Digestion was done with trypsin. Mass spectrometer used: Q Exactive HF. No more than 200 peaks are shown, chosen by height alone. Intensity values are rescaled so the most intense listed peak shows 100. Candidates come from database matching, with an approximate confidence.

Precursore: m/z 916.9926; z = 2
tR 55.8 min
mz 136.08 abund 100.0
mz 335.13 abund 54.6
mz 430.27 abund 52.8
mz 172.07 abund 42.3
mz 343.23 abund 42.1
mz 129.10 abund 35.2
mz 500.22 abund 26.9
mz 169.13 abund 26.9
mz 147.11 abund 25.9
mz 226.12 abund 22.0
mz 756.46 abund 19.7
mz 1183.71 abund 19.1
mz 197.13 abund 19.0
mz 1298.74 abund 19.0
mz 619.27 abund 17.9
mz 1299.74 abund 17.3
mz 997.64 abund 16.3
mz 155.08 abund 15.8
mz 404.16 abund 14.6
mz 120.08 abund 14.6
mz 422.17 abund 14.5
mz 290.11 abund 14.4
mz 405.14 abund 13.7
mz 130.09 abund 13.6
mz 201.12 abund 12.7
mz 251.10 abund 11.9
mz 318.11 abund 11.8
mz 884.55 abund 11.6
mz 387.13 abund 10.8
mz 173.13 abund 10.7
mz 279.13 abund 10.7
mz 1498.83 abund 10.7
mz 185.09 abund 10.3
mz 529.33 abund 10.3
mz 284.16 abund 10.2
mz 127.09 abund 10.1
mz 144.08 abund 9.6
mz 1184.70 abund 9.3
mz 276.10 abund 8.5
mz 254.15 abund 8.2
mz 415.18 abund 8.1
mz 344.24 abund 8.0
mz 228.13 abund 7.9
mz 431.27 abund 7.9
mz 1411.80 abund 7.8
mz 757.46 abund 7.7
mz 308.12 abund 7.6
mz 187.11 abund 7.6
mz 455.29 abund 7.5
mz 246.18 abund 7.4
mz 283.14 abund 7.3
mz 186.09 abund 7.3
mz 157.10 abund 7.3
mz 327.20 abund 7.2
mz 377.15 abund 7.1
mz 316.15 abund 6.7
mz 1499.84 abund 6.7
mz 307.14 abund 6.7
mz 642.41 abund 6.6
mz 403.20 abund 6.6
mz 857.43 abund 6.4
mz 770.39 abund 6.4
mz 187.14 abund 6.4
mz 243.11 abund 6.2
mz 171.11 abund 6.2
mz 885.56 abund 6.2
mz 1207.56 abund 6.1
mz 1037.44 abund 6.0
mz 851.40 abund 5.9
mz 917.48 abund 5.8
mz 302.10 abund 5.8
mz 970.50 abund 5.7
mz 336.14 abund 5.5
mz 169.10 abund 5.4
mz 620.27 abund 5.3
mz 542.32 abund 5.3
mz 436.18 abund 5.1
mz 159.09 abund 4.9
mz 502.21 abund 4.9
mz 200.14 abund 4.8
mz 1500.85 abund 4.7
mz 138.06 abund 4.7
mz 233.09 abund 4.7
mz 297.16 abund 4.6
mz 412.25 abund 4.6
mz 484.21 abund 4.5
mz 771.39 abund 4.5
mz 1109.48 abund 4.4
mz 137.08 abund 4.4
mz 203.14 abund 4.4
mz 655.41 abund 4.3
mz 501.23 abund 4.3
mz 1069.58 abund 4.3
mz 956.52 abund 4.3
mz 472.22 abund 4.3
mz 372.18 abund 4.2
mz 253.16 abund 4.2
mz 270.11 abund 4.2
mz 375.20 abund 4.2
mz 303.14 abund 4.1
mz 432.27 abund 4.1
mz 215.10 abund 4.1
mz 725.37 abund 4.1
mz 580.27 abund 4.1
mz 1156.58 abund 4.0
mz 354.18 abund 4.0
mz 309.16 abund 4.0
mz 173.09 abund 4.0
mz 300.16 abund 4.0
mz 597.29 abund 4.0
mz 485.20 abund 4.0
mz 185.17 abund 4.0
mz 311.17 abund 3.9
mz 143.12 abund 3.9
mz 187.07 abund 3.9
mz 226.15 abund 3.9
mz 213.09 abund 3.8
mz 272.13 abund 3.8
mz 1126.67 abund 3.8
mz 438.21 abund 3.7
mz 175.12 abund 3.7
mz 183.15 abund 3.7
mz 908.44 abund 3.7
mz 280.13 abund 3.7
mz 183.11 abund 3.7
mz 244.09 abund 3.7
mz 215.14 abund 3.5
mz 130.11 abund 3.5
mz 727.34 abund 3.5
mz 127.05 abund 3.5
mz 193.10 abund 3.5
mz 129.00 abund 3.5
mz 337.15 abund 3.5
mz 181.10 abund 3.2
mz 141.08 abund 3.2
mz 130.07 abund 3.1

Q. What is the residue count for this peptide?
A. 17 residues long.

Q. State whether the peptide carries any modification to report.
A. No modification to report.

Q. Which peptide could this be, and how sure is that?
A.
- NGYSLDGELKNLVSPVK (confidence 99%)

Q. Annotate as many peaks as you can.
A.
136.08,Imm-Y
335.13,b3
430.27,y4
172.07,b2
343.23,y3
129.10,y1-H2O
169.13,PV-CO internal
147.11,y1
756.46,y7
1183.71,y11
197.13,PV internal
1298.74,y12
1299.74,y12 isotope
997.64,y9
404.16,b4-H2O
422.17,b4
290.11,GYS-H2O internal
405.14,b4-NH3
130.09,y1-NH3
201.12,SL internal
251.10,YS internal
318.11,b3-NH3
884.55,y8
173.13,SL-CO internal
1498.83,y14
185.09,SP internal
529.33,y5
284.16,VSP internal
144.08,a2
1184.70,y11 isotope
415.18,LDGE internal
344.24,y3 isotope
228.13,NL internal
431.27,y4 isotope
1411.80,y13
308.12,GYS internal
187.11,VS internal
246.18,y2
157.10,SP-CO internal
327.20,NLV internal
316.15,SLD internal
1499.84,y14 isotope
307.14,a3
642.41,y6
885.56,y8 isotope
302.10,DGE internal
336.14,b3 isotope
169.10,VS-H2O internal
200.14,NL-CO internal
1500.85,y14 2nd isotope
233.09,YS-H2O internal
412.25,y4-H2O
137.08,Imm-Y isotope
432.27,y4 2nd isotope
187.07,GE internal
1126.67,y10
183.11,SL-H2O internal
130.11,y1-H2O isotope